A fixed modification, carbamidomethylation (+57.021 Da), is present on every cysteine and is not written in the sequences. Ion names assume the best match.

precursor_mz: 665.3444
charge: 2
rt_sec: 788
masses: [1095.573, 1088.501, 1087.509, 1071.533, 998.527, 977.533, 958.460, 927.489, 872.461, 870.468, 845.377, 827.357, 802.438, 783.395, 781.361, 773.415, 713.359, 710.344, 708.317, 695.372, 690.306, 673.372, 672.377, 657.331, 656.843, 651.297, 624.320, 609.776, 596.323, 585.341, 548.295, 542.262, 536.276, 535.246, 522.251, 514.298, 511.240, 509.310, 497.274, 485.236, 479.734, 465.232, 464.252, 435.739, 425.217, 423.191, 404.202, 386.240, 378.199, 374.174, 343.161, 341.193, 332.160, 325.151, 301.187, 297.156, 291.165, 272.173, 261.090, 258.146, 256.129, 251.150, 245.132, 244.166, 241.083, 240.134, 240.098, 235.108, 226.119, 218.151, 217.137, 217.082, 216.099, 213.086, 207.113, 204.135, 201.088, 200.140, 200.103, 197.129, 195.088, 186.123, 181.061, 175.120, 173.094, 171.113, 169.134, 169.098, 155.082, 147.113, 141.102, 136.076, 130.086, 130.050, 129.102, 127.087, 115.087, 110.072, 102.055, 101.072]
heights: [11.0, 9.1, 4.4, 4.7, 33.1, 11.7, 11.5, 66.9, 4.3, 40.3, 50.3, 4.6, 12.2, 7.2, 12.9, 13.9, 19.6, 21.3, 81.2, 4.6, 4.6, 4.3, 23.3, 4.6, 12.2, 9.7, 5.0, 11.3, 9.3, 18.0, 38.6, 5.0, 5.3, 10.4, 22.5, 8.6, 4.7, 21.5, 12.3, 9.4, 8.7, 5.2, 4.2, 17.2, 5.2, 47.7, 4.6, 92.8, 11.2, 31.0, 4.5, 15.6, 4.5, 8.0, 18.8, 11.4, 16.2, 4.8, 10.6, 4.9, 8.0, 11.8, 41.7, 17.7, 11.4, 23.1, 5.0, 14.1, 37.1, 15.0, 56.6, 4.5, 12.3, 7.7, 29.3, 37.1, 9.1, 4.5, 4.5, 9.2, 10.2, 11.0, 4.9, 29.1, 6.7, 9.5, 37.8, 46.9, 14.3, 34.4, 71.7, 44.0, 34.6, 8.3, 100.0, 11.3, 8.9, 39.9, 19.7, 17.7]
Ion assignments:
ion	m/z
y1+ +K	147.113
y2+ +A	218.151
y4+ +PA	386.240
y5+ +Q	514.298
y6+ +A	585.341
y8+ +TS	773.415
y9+ +P	870.468
y9++	435.739
y10+ +G	927.489
y10++	464.252
y11+ +A	998.527
y12+ +P	1095.573
y12++	548.295
b2+ +YA	235.108
b3+ +P	332.160
y1-H2O+	129.102
y1-NH3+	130.086
y2-H2O+	200.140
y5-NH3+	497.274
a2+	207.113
PAG internal	226.119
APA internal	240.134
GPT internal	256.129
AQP internal	297.156
GPTS internal	343.161
PTSAQ internal	485.236
Q immonium	101.072
Y immonium	136.076
ID: YAPAGPTSAQPAAK, secure
Modified residues: none
Formula: C59H92N16O19
Calculated mass: 1328.6725 Da
Matched intensity: 39%
Protein match: Microtubule organization protein AKNA (AKNA, Q7Z591)
Organism: Homo sapiens
Neutral mass: 1328.674 Da

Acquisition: Source species: Homo sapiens. The study identifies the protein content of purified human centrosomes. Two independently prepared centrosome fractions were analysed by nanoLC-MS/MS and their protein contents compared. The sample: material: purified centrosomes; extract: centrosome fraction; method: nanoLC-MS/MS, Q Exactive. Fragmentation by HCD.